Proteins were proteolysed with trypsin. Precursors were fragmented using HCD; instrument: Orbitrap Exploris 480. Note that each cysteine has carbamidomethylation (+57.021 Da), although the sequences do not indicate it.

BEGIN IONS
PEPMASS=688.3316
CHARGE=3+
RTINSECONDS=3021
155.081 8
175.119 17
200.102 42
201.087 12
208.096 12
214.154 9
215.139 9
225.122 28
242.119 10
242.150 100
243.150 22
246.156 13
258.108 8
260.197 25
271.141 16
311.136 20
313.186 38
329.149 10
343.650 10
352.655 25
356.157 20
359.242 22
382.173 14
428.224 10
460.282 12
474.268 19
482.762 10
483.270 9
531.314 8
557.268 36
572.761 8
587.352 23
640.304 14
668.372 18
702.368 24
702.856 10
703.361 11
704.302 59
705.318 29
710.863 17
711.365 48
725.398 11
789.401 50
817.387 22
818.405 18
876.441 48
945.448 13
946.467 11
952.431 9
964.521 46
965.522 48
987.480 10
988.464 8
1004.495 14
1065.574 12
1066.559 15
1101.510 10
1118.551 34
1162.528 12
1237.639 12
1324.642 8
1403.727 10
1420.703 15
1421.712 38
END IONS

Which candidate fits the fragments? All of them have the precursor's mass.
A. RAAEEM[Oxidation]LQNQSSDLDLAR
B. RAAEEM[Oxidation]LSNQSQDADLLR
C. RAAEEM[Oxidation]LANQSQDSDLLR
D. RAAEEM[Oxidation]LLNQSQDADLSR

A
Count the b and y ions that match: 16 for A, 8 for B, 6 for C and 6 for D.

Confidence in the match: firm
Ion assignments: 175.119 y1; 246.156 y2; 343.650 b6-H2O 2+; 352.655 b6 2+; 359.242 y3; 428.224 b4; 474.268 y4; 557.268 b5; 587.352 y5; 640.304 b6-CH4SO; 702.368 y6; 704.302 b6; 789.401 y7; 817.387 b7; 876.441 y8; 945.448 b8; 987.480 y9-NH3; 1004.495 y9; 1101.510 y10-NH3; 1118.551 y10
Probably co-isolated: LQAAGAEPSGNTPAQHAAEIK [z=3] - 242.150 b2; 260.197 y2; 313.186 b3; 531.314 y5; 668.372 y6; 964.521 y9; 1065.574 y10